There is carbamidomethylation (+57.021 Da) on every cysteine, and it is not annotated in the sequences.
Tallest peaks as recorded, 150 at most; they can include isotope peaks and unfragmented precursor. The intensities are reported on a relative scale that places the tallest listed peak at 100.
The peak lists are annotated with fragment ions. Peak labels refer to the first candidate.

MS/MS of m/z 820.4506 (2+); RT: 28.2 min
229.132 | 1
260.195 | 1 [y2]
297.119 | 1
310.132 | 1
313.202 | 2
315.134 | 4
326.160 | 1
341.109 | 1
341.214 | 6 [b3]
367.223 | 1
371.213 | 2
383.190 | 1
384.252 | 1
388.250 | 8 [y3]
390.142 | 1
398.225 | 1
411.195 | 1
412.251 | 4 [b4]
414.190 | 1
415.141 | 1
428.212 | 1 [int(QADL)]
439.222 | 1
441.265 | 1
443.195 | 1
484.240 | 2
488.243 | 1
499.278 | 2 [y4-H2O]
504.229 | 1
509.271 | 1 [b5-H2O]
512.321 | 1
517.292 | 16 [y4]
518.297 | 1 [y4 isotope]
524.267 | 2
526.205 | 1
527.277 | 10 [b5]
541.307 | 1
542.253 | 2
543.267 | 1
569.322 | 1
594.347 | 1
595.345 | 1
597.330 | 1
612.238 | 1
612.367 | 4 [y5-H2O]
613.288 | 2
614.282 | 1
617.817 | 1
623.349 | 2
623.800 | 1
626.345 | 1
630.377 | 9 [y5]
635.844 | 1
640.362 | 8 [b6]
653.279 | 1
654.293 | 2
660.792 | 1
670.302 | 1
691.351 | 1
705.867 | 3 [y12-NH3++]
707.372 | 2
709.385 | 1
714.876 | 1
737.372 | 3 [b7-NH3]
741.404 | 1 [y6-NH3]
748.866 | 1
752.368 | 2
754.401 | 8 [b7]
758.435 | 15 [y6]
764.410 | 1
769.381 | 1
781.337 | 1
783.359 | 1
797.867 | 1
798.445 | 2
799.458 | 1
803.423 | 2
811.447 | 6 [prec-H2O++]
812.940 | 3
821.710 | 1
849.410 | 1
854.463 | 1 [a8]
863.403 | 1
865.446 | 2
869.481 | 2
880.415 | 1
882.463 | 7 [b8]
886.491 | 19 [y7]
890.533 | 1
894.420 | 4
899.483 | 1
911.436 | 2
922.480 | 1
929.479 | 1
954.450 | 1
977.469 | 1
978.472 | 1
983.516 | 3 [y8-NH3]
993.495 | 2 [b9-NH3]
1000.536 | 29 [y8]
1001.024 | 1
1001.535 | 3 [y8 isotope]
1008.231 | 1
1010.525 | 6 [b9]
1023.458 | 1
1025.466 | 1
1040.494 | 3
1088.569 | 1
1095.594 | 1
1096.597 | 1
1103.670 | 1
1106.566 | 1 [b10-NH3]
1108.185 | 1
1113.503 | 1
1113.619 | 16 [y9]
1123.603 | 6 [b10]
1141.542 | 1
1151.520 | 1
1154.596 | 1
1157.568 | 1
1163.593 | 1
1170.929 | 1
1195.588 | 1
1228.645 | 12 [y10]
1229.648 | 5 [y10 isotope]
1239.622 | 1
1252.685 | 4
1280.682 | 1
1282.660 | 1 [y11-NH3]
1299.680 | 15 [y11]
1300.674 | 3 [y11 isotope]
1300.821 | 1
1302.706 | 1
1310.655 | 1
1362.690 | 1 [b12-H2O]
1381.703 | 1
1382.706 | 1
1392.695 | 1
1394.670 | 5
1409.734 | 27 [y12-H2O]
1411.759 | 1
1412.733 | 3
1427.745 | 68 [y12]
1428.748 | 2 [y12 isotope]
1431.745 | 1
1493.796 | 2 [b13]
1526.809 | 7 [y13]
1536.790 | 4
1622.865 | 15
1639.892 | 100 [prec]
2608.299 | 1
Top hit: LVQADLNQQIEQIK
P(correct): 0.99
Alternative assignments: none found
Modified residues: none
Chemical formula: C71H122N20O24
Explained intensity: 75%
Organism: Periconia digitata
Observed mass: 1638.887 Da
Order not fixed by the main ion series: none

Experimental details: Species of origin: Periconia digitata. Sample conditions: strain: Y3 (CNCM I-4278); material: mycelium. The proteins were cleaved with trypsin. Source instrument: timsTOF Pro.